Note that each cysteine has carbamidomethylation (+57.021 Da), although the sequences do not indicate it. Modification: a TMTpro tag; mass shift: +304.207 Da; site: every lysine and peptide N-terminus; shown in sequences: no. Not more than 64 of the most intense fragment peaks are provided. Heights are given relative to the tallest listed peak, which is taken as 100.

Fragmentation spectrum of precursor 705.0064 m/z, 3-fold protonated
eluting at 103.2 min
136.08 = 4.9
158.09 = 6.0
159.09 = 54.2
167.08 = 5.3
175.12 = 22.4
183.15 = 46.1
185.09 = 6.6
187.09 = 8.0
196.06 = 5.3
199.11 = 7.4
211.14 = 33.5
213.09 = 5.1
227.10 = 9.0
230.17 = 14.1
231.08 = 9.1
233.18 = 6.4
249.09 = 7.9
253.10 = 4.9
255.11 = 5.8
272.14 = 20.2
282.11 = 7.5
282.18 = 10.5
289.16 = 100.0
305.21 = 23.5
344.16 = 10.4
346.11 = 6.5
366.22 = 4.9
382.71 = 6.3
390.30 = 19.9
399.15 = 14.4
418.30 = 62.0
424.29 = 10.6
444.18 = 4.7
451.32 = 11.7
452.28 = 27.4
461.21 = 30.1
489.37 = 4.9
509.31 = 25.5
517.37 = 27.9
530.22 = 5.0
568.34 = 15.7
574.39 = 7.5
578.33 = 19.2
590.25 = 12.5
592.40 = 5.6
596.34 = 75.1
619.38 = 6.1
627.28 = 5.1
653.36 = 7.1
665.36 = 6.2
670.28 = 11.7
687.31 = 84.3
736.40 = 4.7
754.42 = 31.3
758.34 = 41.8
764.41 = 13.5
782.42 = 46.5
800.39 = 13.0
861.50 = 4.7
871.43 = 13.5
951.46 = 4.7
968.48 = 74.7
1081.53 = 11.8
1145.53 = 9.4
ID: FGSWM[Oxidation]TDPLAPEGDNR (confidence 99%)
PTMs: oxidation on M5; Chemical formula: C86[13C]7H138N22[15N]2O30S; Calculated monoisotopic mass: 2111.9907 Da; Precursor error: +3.2 ppm; Share of listed intensity explained: 78%; Cleavages seen: 12 of 15; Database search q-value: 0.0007; Organism: Rattus norvegicus
What each peak is:
m/z 158.09: y1-NH3
m/z 159.09: imm(W)
m/z 175.12: y1
m/z 183.15: int PL-CO
m/z 185.09: int DP-CO
m/z 199.11: int PE-CO
m/z 211.14: int PL
m/z 213.09: int DP
m/z 227.10: int PE
m/z 231.08: int M[Oxidation]T-H2O
m/z 249.09: int M[Oxidation]T
m/z 272.14: y2-NH3
m/z 282.18: int PLA
m/z 289.16: y2
m/z 305.21: tag ion
m/z 344.16: y6++
m/z 399.15: int PEGD
m/z 424.29: a1
m/z 444.18: y4-NH3
m/z 452.28: b1
m/z 461.21: y4
m/z 509.31: b2
m/z 568.34: a3
m/z 578.33: b3-H2O
m/z 590.25: y5
m/z 596.34: b3
m/z 670.28: y6-NH3
m/z 687.31: y6
m/z 754.42: a4
m/z 758.34: y7
m/z 764.41: b4-H2O
m/z 782.42: b4
m/z 871.43: y8
m/z 951.46: y9-NH3
m/z 968.48: y9
m/z 1081.53: b7-CH4SO
m/z 1145.53: b7

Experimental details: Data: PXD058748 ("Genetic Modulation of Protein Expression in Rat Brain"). Species of origin: Rattus norvegicus. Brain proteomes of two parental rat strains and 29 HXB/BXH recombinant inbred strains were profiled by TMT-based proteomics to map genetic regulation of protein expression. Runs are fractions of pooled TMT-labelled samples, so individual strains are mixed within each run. Experimental condition: material: whole brain. The digest was prepared with trypsin. Data were collected with HCD fragmentation on Orbitrap Fusion.